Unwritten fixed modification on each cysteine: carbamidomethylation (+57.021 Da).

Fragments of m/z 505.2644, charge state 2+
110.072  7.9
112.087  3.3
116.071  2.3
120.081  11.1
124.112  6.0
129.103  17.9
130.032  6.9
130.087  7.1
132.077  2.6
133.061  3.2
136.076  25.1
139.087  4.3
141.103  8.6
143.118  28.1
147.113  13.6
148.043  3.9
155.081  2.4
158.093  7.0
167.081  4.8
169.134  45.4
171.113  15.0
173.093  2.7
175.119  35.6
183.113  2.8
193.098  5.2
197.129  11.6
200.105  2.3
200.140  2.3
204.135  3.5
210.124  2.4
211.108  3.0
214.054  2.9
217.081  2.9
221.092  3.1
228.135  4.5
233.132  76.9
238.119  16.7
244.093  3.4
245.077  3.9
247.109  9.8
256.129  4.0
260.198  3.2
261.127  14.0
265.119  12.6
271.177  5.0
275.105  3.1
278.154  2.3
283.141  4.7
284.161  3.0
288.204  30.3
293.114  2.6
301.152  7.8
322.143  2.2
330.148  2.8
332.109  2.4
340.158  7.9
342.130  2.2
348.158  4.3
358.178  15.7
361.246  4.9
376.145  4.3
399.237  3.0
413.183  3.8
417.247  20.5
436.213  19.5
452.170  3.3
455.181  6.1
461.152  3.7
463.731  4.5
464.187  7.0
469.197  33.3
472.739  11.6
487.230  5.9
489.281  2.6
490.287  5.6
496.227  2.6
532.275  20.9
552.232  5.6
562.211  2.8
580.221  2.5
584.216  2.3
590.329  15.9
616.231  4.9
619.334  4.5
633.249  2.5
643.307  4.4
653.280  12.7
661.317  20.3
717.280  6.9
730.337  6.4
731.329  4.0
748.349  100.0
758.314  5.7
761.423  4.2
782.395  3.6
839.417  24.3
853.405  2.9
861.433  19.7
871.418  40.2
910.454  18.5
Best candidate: VAGYEETIK, 0.99
Modifications: none
Elemental formula: C45H72N10O16
Calculated monoisotopic mass: 1008.5128 Da
Precursor mass error: +1.5 ppm
Explained intensity: 18%
Protein: TOG domain-containing protein (A0A8R2C6M2)
Location: 30-38
Annotation: y_1-18 (129.103), y_1-17 (130.087), imm. Y (136.076), a_2 (143.118), y_1 (147.113), b_2 (171.113), a_3 (200.140), b_3-18 (210.124), b_3 (228.135), y_2 (260.198), y_3 (361.246), y_4 (490.287), y_5 (619.334), y_6 (782.395), y_7 (839.417), y_8 (910.454)
Further peaks fit a co-eluting peptide: M[Oxidation]LSEDELR (2+), giving y_1 (175.119), b_2 (261.127), y_2 (288.204), b_3 (348.158), y_3 (417.247), y_4 (532.275), y_5 (661.317), y_6 (748.349), y_7 (861.433)

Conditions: The sample was prepared from Bombyx mori. Conditions of this sample: material: whole animal; time: pupa, day 3 post-pupation; stage: pupa. Protein digestion was performed with trypsin. Fragment spectra were generated by HCD and measured on Orbitrap Exploris 480.